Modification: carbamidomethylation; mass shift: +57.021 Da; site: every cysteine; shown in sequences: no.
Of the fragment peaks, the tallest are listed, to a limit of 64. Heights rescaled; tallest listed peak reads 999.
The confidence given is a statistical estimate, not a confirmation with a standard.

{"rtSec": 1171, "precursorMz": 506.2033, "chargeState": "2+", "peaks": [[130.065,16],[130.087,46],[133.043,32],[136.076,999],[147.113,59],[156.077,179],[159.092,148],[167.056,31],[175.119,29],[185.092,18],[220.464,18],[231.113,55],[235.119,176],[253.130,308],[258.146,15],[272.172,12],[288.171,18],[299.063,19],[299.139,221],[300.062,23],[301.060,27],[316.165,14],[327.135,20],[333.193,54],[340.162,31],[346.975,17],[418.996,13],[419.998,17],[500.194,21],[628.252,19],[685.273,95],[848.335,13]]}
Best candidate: YYGGACSPH
Confidence: 99%
Theoretical neutral mass: 1010.3916 Da
Mass error: +0.4 ppm
Explained intensity: 77%
Bond coverage: 7 of 8
Source protein: Complement component C8 beta chain (C8B, A0A3Q2LBD1)
Observed mass: 1010.392 Da
Order not shown by the fragments: G4-A5
Matched peaks:
- 156.077: y1
- 253.130: y2
- 340.162: y3
- 500.194: y4
- 628.252: y6
- 685.273: y7
- 848.335: y8
- 327.135: b2
- 235.119: y2-H2O
- 299.139: a2
- 185.092: SP internal
- 133.043: imm. C(cam)
- 136.076: imm. Y

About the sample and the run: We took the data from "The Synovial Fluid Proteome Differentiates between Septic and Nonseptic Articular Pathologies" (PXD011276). The sample under study is from Equus caballus. Digest: trypsin. The instrument used was Q Exactive.